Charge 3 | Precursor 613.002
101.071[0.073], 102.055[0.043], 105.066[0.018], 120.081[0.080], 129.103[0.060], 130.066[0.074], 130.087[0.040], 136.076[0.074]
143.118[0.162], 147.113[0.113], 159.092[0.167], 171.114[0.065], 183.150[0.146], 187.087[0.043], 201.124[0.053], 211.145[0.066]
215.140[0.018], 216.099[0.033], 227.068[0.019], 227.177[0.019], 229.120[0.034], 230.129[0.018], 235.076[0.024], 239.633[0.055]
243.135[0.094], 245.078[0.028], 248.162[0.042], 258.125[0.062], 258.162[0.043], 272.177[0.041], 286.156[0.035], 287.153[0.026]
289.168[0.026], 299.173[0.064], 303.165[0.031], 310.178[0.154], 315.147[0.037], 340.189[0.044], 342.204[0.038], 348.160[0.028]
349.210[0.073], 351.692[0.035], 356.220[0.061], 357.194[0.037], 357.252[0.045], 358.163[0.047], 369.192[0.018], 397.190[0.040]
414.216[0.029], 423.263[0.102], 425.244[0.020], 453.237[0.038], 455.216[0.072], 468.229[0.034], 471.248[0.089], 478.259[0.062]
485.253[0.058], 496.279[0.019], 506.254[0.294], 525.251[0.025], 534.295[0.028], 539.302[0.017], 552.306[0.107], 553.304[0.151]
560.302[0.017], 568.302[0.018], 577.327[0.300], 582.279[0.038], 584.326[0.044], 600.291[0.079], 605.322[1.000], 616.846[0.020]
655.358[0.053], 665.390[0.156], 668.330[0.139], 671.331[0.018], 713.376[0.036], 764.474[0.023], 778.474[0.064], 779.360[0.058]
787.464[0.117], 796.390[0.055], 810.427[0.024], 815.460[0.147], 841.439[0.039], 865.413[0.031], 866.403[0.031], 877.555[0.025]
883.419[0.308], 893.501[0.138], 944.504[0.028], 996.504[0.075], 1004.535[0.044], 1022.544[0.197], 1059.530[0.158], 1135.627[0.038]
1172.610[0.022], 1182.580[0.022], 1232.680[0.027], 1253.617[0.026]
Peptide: RWYVPIEDLLEIYK
Match probability: 99%
Mods: none | Intensity explained: 62% | Protein match: Phosphatidylinositol-glycan-specific phospholipase D (GPLD1, A0A6J2DMD4) | Protein positions: 184-197 | Protein's organism: Zalophus californianus | Observed mass: 1835.984 Da
Assignments: imm. E (102.055) | y1-H2O (129.103) | y1-NH3 (130.087) | imm. Y (136.076) | y1 (147.113) | imm. W (159.092) | internal-PI-CO (183.150) | internal-DL-CO (201.124) | internal-PI (211.145) | internal-IE-CO (215.140) | internal-ED-H2O (227.068) | internal-LL (227.177) | internal-DL (229.120) | internal-IE (243.135) | internal-ED (245.078) | b4++ (303.165) | y2 (310.178) | internal-PIE (340.189) | internal-DLL (342.204) | b5++ (351.692) | internal-LLE (356.220) | internal-IED (358.163) | y3 (423.263) | internal-PIED (455.216) | internal-IEDL (471.248) | a3 (478.259) | b3 (506.254) | y4-H2O (534.295) | y4 (552.306) | internal-PIEDL (568.302) | a4 (577.327) | b4 (605.322) | y10++ (616.846) | y5 (665.390) | y6 (778.474) | a6 (787.464) | b6 (815.460) | y7 (893.501) | b7 (944.504) | y8-H2O (1004.535) | y8 (1022.544) | b8 (1059.530) | y9 (1135.627) | b9 (1172.610) | y10 (1232.680)

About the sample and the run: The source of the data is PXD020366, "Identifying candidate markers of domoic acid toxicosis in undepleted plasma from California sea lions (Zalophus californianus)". This sample is of Zalophus californianus origin. Sample details: material: plasma, undepleted. Digested with trypsin. Instrument = Orbitrap Fusion Lumos.